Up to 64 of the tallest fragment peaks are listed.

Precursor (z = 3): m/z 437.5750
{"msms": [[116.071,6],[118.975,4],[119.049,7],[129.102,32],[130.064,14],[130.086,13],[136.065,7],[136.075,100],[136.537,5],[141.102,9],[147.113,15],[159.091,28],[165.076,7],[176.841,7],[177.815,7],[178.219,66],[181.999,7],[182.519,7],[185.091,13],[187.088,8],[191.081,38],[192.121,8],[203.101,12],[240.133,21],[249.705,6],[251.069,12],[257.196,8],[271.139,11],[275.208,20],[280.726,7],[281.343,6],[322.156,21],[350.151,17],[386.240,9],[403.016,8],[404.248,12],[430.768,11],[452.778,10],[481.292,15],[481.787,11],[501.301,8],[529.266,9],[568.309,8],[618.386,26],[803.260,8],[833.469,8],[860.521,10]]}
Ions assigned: 129.10 y1-H2O, 130.09 y1-NH3, 136.08 Imm-Y, 147.11 y1, 159.09 Imm-W, 257.20 y2-H2O, 275.21 y2, 322.16 a2, 350.15 b2, 386.24 y3-H2O, 404.25 y3, 430.77 y6(2+), 481.29 y7(2+), 618.39 y5, 860.52 y6
Best candidate: YWTK(gg)TIEKK 0.99
Modified residues: a diglycine remnant of ubiquitin on K4
Theoretical neutral mass: 1309.7030 Da
Explained intensity: 48%
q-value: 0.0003
From protein: DNA mismatch repair protein Msh6 (MSH6, P52701)
Taxon: Homo sapiens
Residues whose order the peaks leave open: Y1-W2, T5-I6

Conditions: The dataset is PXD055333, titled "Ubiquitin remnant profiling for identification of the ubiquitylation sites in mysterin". The biological source of the sample is Homo sapiens. Sample details: strain: HEK293T; material: cells; genotype: mysterin RING finger mutant (H4014N) overexpression; extract: K-ε-GG ubiquitin remnant peptide enrichment. Proteolysis was carried out with trypsin. MS2 spectra: HCD, acquired on Orbitrap Fusion Lumos.